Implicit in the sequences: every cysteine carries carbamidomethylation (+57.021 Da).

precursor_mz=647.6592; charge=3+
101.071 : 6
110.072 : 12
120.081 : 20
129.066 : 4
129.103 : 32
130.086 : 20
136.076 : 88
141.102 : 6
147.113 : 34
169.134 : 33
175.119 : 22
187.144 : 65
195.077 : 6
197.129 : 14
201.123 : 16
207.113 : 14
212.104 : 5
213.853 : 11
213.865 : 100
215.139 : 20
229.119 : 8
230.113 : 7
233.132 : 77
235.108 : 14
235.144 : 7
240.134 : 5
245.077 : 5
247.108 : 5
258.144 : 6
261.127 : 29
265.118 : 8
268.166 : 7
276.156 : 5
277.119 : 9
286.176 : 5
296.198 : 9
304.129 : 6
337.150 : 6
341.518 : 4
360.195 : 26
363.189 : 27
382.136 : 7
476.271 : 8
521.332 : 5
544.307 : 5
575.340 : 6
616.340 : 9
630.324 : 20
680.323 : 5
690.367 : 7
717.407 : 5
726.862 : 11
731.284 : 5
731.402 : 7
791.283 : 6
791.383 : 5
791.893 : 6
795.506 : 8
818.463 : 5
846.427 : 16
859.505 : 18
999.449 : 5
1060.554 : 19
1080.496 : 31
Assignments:
136.076	Y immonium
233.132	a2
147.113	y1
129.103	y1-18
261.127	b2
363.189	y3
360.195	b3
130.086	y1-17
1060.554	y9
197.129	b2-64
296.198	b3-64
476.271	y4
690.367	y6
575.340	y5
101.071	Q immonium
258.144	y2-18
276.156	y2
818.463	y7
Interpretation: M[Oxidation]LVEYTQNQKDVLSEK
Certainty: very high
Next best: nothing close
Elemental formula: C83H137N21O30S
Theoretical neutral mass: 1939.9561 Da
Cleavages seen: 10 of 15
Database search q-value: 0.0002
Source protein: Regulation of nuclear pre-mRNA domain-containing protein 1B (RPRD1B, Q9NQG5)
Measured neutral mass: 1939.956 Da

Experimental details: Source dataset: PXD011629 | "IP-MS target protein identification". Conditions of this sample: material: SDS-PAGE gel band of immunoprecipitate; treatment: immunoprecipitation with monoclonal antibody; extract: antibody pull-down, in-gel digest. Protein cleavage by trypsin. The peptide ions were fragmented by HCD.